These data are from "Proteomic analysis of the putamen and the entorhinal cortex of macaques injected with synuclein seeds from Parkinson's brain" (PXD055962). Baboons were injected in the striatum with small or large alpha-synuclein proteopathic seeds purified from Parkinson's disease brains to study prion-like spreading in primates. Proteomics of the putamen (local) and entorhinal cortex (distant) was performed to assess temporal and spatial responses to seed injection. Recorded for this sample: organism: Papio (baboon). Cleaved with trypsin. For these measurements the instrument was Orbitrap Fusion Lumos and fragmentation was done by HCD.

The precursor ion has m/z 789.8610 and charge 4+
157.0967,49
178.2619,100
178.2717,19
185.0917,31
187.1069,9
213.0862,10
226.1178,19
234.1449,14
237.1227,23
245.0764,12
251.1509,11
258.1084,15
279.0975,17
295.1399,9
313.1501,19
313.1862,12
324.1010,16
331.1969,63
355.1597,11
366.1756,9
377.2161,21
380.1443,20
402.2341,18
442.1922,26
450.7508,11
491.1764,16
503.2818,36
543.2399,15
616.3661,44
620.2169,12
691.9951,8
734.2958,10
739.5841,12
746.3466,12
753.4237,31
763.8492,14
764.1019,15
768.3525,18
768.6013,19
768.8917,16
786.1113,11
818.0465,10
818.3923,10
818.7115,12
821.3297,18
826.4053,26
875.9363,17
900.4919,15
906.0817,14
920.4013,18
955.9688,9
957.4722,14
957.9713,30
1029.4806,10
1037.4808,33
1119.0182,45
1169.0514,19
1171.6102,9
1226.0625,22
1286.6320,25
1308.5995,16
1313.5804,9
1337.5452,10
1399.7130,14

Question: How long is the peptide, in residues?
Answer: Length: 27 residues.

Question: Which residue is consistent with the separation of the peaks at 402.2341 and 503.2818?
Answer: The distance between the peaks is 101.0477, which fits the residue mass of threonine (T), 101.0477.

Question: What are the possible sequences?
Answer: SPQETYDVYC[+57.0215]YVDHLDGDVFHLTAPSK (99%)

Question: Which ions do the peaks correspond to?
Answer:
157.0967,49 [a2+]
178.2619,100 [?]
178.2717,19 [?]
185.0917,31 [b2+]
187.1069,9 [?]
213.0862,10 [?]
226.1178,19 [int(PQ)]
234.1449,14 [y2+]
237.1227,23 [?]
245.0764,12 [?]
251.1509,11 [int(HL)]
258.1084,15 [int(QE)]
279.0975,17 [int(YD)]
295.1399,9 [b3-H2O+]
313.1501,19 [b3+]
313.1862,12 [y3-H2O+]
324.1010,16 [int(YC[+57.0215])]
331.1969,63 [y3+]
355.1597,11 [int(PQE)]
366.1756,9 [int(DHL)]
377.2161,21 [y7++]
380.1443,20 [int(TYD)]
402.2341,18 [y4+]
442.1922,26 [b4+]
450.7508,11 [y8++]
491.1764,16 [?]
503.2818,36 [y5+]
543.2399,15 [b5+]
616.3661,44 [y6+]
620.2169,12 [?]
691.9951,8 [y18+++]
734.2958,10 [int(PQETYD)]
739.5841,12 [?]
746.3466,12 [y19+++]
753.4237,31 [y7+]
763.8492,14 [?]
764.1019,15 [?]
768.3525,18 [?]
768.6013,19 [?]
768.8917,16 [y14++]
786.1113,11 [?]
818.0465,10 [?]
818.3923,10 [?]
818.7115,12 [?]
821.3297,18 [b7+]
826.4053,26 [y15++]
875.9363,17 [y16++]
900.4919,15 [y8+]
906.0817,14 [?]
920.4013,18 [b8+]
955.9688,9 [?]
957.4722,14 [y17++]
957.9713,30 [y17++ isotope]
1029.4806,10 [?]
1037.4808,33 [y18++]
1119.0182,45 [y19++]
1169.0514,19 [?]
1171.6102,9 [y11+]
1226.0625,22 [y21++]
1286.6320,25 [y12+]
1308.5995,16 [?]
1313.5804,9 [?]
1337.5452,10 [?]
1399.7130,14 [y13+]

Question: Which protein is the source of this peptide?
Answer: Versican core protein (VCAN, A0A2I3M813, Papio anubis), residues 234 to 260.

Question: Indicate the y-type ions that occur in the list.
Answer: y2, y3, y4, y5, y6, y7, y8, y11, y12, y13, y14, y15, y16, y17, y18, y19 and y21.